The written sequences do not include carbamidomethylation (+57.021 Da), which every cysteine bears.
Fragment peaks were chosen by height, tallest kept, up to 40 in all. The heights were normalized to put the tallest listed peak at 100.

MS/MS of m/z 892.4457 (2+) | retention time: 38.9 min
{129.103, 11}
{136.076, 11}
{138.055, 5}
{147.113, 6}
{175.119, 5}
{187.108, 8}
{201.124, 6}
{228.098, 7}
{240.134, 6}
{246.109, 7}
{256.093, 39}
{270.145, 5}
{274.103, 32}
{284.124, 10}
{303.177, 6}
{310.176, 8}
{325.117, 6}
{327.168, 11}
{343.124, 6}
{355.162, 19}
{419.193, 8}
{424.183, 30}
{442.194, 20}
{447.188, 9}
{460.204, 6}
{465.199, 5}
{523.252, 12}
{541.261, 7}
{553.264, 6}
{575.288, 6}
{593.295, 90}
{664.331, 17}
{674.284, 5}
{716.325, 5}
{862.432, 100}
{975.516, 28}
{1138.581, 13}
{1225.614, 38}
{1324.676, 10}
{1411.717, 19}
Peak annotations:
- y1 +K, 147.113
- y2 +Y, 310.176
- y5 +PGE, 593.295
- y6 +A, 664.331
- y8 +PT, 862.432
- y9 +L, 975.516
- y10 +Y, 1138.581
- y11 +S, 1225.614
- y12 +V, 1324.676
- y13 +S, 1411.717
- b3 +DGT, 274.103
- b5 +VS, 460.204
- y1-H2O, 129.103
- y5-H2O, 575.288
- b3-H2O, 256.093
- b4-H2O, 355.162
- b5-H2O, 442.194
- b6-H2O, 541.261
- a3, 246.109
- VS internal, 187.108
- TV internal, 201.124
- PTA internal, 270.145
- PGE internal, 284.124
- TAPG internal, 327.168
- PGEY internal, 447.188
- PTAPGE internal, 553.264
- imm Y, 136.076
Candidate sequences:
1. DGTVSVSYLPTAPGEYK - 0.99
Modified residues: none | Chemical formula: C80H122N18O28 | Theoretical neutral mass: 1782.8676 Da | Bonds covered: 11 of 16 | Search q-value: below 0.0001 | From protein: Calponin-homology (CH) domain-containing protein (GEV33_006062, A0A8J6HDC3) | Residues: 1784-1800 | Observed mass: 1782.877 Da | Order taken from the database: D1-T3, P10-T11, P13-E15

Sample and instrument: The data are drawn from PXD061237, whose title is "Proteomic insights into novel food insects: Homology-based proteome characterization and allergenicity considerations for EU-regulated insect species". Conditions of this sample: material: dried whole insect powder. The enzyme used for digestion was trypsin. Recorded on Q Exactive HF.